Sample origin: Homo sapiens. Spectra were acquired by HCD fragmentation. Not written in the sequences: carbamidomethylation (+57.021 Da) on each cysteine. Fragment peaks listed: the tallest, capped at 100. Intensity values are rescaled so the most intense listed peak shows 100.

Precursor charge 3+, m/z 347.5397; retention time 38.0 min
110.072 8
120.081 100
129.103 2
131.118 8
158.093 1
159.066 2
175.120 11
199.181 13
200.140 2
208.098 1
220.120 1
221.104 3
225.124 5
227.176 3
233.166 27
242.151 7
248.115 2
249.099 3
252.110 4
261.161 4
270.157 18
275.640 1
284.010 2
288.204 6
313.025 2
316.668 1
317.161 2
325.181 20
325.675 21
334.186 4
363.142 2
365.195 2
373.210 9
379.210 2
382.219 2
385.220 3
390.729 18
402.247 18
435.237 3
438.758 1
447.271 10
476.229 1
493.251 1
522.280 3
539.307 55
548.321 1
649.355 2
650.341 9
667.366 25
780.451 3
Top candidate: FLLQHNIR
Estimated confidence: confident
Modifications: none | Elemental formula: C48H77N15O11 | Calculated mass: 1039.5927 Da | Mass error: +4.4 ppm | Cleavages seen: 7 of 7 | From protein: Signal transducer and activator of transcription 1-alpha/beta (STAT1, P42224) | Organism: Homo sapiens | Order taken from the database: none
Annotation:
m/z 175.12: y1
m/z 288.20: y2
m/z 402.25: y3
m/z 539.31: y4
m/z 270.16: y4²⁺
m/z 667.37: y5
m/z 334.19: y5²⁺
m/z 780.45: y6
m/z 390.73: y6²⁺
m/z 447.27: y7²⁺
m/z 261.16: b2
m/z 158.09: y1-NH3
m/z 385.22: y3-NH3
m/z 522.28: y4-NH3
m/z 650.34: y5-NH3
m/z 325.68: y5-NH3²⁺
m/z 382.22: y6-NH3²⁺
m/z 438.76: y7-NH3²⁺
m/z 233.17: a2
m/z 199.18: internal-LL-CO
m/z 227.18: internal-LL
m/z 242.15: internal-LQ
m/z 252.11: internal-HN
m/z 365.20: internal-HNI
m/z 379.21: internal-LQH
m/z 493.25: internal-LQHN
m/z 110.07: Imm-H
m/z 120.08: Imm-F